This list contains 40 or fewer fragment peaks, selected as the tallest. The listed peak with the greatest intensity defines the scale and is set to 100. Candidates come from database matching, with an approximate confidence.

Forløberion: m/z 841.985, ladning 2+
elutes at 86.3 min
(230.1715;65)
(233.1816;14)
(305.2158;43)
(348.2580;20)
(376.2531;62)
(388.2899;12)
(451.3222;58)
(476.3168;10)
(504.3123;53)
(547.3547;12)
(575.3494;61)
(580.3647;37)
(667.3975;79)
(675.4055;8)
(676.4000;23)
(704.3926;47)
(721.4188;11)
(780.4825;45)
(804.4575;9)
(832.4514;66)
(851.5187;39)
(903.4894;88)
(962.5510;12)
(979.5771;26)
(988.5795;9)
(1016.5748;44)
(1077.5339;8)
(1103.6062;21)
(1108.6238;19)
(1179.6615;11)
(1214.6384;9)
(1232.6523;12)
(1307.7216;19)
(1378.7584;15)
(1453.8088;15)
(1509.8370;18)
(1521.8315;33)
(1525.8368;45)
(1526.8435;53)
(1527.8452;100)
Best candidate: (+304.21)-AQAEQALSEK(+304.21), probability 0.99
Mods: a TMTpro tag on the N-terminus and a TMTpro tag on K10
Explained intensity: 70%
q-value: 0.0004
Residues the ladder does not order: none
Explained peaks:
(230.1715;65) <n/a>
(233.1816;14) <n/a>
(305.2158;43) <cleaved tag>
(348.2580;20) <a1>
(376.2531;62) <b1>
(388.2899;12) <n/a>
(451.3222;58) <y1>
(476.3168;10) <a2>
(504.3123;53) <b2>
(547.3547;12) <a3>
(575.3494;61) <b3>
(580.3647;37) <y2>
(667.3975;79) <y3>
(675.4055;8) <n/a>
(676.4000;23) <a4>
(704.3926;47) <b4>
(721.4188;11) <n/a>
(780.4825;45) <y4>
(804.4575;9) <a5>
(832.4514;66) <b5>
(851.5187;39) <y5>
(903.4894;88) <b6>
(962.5510;12) <y6-17>
(979.5771;26) <y6>
(988.5795;9) <a7>
(1016.5748;44) <b7>
(1077.5339;8) <n/a>
(1103.6062;21) <b8>
(1108.6238;19) <y7>
(1179.6615;11) <y8>
(1214.6384;9) <b9-18>
(1232.6523;12) <b9>
(1307.7216;19) <y9>
(1378.7584;15) <n/a>
(1453.8088;15) <n/a>
(1509.8370;18) <n/a>
(1521.8315;33) <n/a>
(1525.8368;45) <n/a>
(1526.8435;53) <n/a>
(1527.8452;100) <n/a>

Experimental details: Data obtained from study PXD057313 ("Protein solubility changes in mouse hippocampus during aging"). The sample was taken from Mus musculus. Recorded for this sample: run type: fraction series; material: hippocampus; fraction: 34. Proteolysis: trypsin. Mass spectrometer: Orbitrap Exploris 480. Fragmentation method: HCD.